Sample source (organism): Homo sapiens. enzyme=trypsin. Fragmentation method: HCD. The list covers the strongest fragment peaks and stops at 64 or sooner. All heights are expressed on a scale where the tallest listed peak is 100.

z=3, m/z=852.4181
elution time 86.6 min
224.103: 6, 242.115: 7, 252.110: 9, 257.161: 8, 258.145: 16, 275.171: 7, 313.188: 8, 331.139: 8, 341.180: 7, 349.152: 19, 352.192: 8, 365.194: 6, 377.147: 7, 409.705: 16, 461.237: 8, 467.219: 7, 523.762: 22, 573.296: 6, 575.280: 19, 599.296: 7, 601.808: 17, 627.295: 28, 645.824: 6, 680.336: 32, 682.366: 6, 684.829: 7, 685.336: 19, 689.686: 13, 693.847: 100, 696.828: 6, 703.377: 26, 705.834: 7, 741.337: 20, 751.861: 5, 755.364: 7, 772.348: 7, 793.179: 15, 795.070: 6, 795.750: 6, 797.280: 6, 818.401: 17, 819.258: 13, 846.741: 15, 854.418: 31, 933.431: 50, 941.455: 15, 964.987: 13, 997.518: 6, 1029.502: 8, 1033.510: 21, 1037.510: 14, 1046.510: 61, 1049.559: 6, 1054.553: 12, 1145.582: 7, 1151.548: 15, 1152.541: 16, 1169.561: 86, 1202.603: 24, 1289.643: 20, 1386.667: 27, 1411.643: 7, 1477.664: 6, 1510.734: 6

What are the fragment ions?
| m/z | ion |
|---|---|
| 224.103 | int. PSG-H2O |
| 242.115 | int. PSG |
| 252.110 | int. HN |
| 257.161 | y(2)-H2O |
| 258.145 | y(2)-NH3 |
| 275.171 | y(2) |
| 341.180 | int. PSGV |
| 349.152 | a(4) |
| 352.192 | y(6)(2+) |
| 365.194 | int. IHN |
| 377.147 | b(4) |
| 409.705 | y(7)(2+) |
| 461.237 | y(4) |
| 467.219 | y(8)(2+) |
| 523.762 | y(9)(2+) |
| 573.296 | y(10)(2+) |
| 575.280 | y(5) |
| 599.296 | a(6) |
| 601.808 | y(11)(2+) |
| 627.295 | b(6) |
| 685.336 | y(13)-NH3(2+) |
| 693.847 | y(13)(2+) |
| 696.828 | b(14)-H2O(2+) |
| 703.377 | y(6) |
| 705.834 | b(14)(2+) |
| 741.337 | b(7) |
| 755.364 | b(15)(2+) |
| 795.070 | y(22)(3+) |
| 818.401 | y(7) |
| 846.741 | prec-NH3(3+) |
| 854.418 | b(8) |
| 933.431 | y(8) |
| 941.455 | b(9) |
| 964.987 | y(18)(2+) |
| 1033.510 | y(19)(2+) |
| 1037.510 | b(10)-NH3 |
| 1046.510 | y(9) |
| 1145.582 | y(10) |
| 1151.548 | b(11)-H2O |
| 1152.541 | b(11)-NH3 |
| 1169.561 | b(11) |
| 1202.603 | y(11) |
| 1289.643 | y(12) |

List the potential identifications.
GDGFIHNLSLDPSGVLDDKNGEQK [confident, 99%]